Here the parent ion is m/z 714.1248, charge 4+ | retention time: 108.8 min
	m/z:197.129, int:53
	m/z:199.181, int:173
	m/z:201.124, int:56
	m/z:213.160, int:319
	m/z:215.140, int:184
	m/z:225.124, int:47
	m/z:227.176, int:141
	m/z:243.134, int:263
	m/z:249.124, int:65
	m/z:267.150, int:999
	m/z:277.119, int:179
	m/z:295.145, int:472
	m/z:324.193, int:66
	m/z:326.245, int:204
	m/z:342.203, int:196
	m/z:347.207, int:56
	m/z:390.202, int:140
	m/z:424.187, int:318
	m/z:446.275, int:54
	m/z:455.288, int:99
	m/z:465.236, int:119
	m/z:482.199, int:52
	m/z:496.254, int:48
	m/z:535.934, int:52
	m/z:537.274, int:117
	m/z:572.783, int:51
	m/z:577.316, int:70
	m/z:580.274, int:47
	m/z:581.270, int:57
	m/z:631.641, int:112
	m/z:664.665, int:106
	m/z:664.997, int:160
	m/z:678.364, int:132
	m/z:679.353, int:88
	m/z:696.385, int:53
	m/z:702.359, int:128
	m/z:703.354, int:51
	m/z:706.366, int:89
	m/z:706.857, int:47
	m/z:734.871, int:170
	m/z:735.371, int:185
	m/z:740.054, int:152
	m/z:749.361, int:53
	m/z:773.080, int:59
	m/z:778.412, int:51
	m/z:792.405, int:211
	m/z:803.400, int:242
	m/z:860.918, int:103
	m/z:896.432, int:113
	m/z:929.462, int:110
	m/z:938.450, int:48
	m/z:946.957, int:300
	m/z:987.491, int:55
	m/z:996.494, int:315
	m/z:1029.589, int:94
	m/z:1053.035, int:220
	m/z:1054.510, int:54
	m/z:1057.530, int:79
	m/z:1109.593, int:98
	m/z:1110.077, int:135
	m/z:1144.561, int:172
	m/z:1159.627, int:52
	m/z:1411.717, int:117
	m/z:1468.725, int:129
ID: FFELVLIVTADHGPAVSGAHNTMVTAR
Posterior probability: 99%
Modifications: none
Chemical formula: C128H201N35O37S
Precursor mass error: +2.0 ppm
Explained intensity: 90%
Bonds covered: 20 of 26
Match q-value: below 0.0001
From protein: ATP-citrate synthase (A0A8R2R5N8)
Organism: Bombyx mori
Peak labels:
	m/z:197.129, int:53, ann:n/a
	m/z:199.181, int:173, ann:int(LI-CO)
	m/z:201.124, int:56, ann:int(VT)
	m/z:213.160, int:319, ann:int(LV)
	m/z:215.140, int:184, ann:int(EL-CO)
	m/z:225.124, int:47, ann:int(EL-H2O)
	m/z:227.176, int:141, ann:int(LI)
	m/z:243.134, int:263, ann:int(EL)
	m/z:249.124, int:65, ann:int(FE-CO)
	m/z:267.150, int:999, ann:a2
	m/z:277.119, int:179, ann:int(FE)
	m/z:295.145, int:472, ann:b2
	m/z:324.193, int:66, ann:int(ELV-H2O)
	m/z:326.245, int:204, ann:int(LVL)
	m/z:342.203, int:196, ann:int(ELV)
	m/z:347.207, int:56, ann:y3
	m/z:390.202, int:140, ann:int(FEL)
	m/z:424.187, int:318, ann:b3
	m/z:446.275, int:54, ann:y4
	m/z:455.288, int:99, ann:int(ELVL)
	m/z:465.236, int:119, ann:y8++
	m/z:482.199, int:52, ann:n/a
	m/z:496.254, int:48, ann:n/a
	m/z:535.934, int:52, ann:y16+++
	m/z:537.274, int:117, ann:b4
	m/z:572.783, int:51, ann:y11++
	m/z:577.316, int:70, ann:y5
	m/z:580.274, int:47, ann:n/a
	m/z:581.270, int:57, ann:n/a
	m/z:631.641, int:112, ann:y19+++
	m/z:664.665, int:106, ann:y20+++
	m/z:664.997, int:160, ann:y20+++ isotope
	m/z:678.364, int:132, ann:y6
	m/z:679.353, int:88, ann:n/a
	m/z:696.385, int:53, ann:n/a
	m/z:702.359, int:128, ann:y21+++
	m/z:703.354, int:51, ann:n/a
	m/z:706.366, int:89, ann:y14++
	m/z:706.857, int:47, ann:n/a
	m/z:734.871, int:170, ann:y15++
	m/z:735.371, int:185, ann:y15++ isotope
	m/z:740.054, int:152, ann:y22+++
	m/z:749.361, int:53, ann:n/a
	m/z:773.080, int:59, ann:y23+++
	m/z:778.412, int:51, ann:n/a
	m/z:792.405, int:211, ann:y7
	m/z:803.400, int:242, ann:y16++
	m/z:860.918, int:103, ann:y17++
	m/z:896.432, int:113, ann:y18++
	m/z:929.462, int:110, ann:y8
	m/z:938.450, int:48, ann:y19-NH3++
	m/z:946.957, int:300, ann:y19++
	m/z:987.491, int:55, ann:y20-H2O++
	m/z:996.494, int:315, ann:y20++
	m/z:1029.589, int:94, ann:n/a
	m/z:1053.035, int:220, ann:y21++
	m/z:1054.510, int:54, ann:n/a
	m/z:1057.530, int:79, ann:y10
	m/z:1109.593, int:98, ann:y22++
	m/z:1110.077, int:135, ann:n/a
	m/z:1144.561, int:172, ann:y11
	m/z:1159.627, int:52, ann:n/a
	m/z:1411.717, int:117, ann:y14
	m/z:1468.725, int:129, ann:y15

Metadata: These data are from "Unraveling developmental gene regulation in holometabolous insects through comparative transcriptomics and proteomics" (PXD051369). Derived from Bombyx mori. Experimental condition: material: whole animal; time: pupa, day 3 post-pupation; stage: pupa. Proteolytic enzyme: trypsin. Setup: Orbitrap Exploris 480, HCD.